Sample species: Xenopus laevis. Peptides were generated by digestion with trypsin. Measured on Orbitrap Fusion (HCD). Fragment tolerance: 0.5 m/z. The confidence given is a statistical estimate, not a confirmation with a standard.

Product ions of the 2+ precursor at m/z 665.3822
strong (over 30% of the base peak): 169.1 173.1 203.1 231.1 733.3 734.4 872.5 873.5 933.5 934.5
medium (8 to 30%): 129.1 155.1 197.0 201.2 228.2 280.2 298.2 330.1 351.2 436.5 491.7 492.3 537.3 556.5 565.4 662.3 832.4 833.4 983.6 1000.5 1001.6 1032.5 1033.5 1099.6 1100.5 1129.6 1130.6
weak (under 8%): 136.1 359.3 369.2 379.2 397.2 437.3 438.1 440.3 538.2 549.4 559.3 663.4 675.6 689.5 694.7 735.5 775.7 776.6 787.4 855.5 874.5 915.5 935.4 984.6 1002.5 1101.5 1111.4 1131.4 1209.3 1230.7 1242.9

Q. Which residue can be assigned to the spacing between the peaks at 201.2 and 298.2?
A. It works out to 97.0, which fits proline (P) (residue mass 97.1).

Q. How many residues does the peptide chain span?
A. Peptide length = 12 residues.

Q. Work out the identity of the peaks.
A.
351.2 y3
537.3 y4
733.3 y6
832.4 y7
933.5 y8
1032.5 y9
1129.6 y10
565.4 y10++
201.2 b2
298.2 b3
397.2 b4
129.1 y1-H2O
915.5 y8-H2O
556.5 y10-H2O++
280.2 b3-H2O
379.2 b4-H2O
173.1 a2
369.2 a4
734.4 y6 isotope
833.4 y7 isotope
934.5 y8 isotope
1033.5 y9 isotope

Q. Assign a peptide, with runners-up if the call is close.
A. SLPVTVPVWGFK
Match probability: 99%

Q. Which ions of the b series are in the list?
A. b2, b3 and b4.

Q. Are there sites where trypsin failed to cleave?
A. The peptide contains none.

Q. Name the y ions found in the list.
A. y3, y4, y6, y7, y8, y9 and y10.

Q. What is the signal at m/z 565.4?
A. The ion y10++ gives the peak at m/z 565.4; it corresponds to the last 10 residues (PVTVPVWGFK), charge 2+.